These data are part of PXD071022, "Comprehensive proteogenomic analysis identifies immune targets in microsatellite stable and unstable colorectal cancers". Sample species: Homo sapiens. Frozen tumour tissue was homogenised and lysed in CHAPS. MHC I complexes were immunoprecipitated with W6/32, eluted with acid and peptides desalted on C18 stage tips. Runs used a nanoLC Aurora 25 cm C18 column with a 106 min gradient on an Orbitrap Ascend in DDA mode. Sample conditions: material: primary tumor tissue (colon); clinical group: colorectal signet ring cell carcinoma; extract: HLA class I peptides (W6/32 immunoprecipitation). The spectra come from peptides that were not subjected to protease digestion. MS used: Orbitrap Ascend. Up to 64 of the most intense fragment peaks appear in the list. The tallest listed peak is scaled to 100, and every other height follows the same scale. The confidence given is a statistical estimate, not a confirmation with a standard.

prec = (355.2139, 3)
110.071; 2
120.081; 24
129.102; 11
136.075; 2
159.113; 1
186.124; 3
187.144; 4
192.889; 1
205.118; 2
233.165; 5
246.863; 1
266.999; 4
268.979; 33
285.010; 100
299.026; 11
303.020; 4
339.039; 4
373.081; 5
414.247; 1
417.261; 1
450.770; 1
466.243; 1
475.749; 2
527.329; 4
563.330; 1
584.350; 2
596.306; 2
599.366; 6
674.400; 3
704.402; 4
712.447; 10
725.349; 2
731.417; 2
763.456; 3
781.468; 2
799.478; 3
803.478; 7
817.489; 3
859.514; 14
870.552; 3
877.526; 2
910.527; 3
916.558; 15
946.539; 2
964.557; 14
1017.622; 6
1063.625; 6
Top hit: FIREKGKSV
Match confidence: 0.99
Modified residues: none
Molecular formula: C48H82N14O13
Theoretical neutral mass: 1062.6186 Da
Mass error: +1.2 ppm
Intensity explained: 25%
Bonds covered: 7 of 8
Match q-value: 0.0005
Measured neutral mass: 1062.620 Da
Order taken from the database: E4-K5
Ion assignments:
imm(F) 120.081
y(2)+ 205.118
a(2)+ 233.165
int REK 414.247
b(3)+ 417.261
int IREK 527.329
b(5)+ 674.400
b(6)+ 731.417
y(7)+ 803.478
b(7)+ 859.514
y(8)+ 916.558
b(8)+ 946.539
p+ 1063.625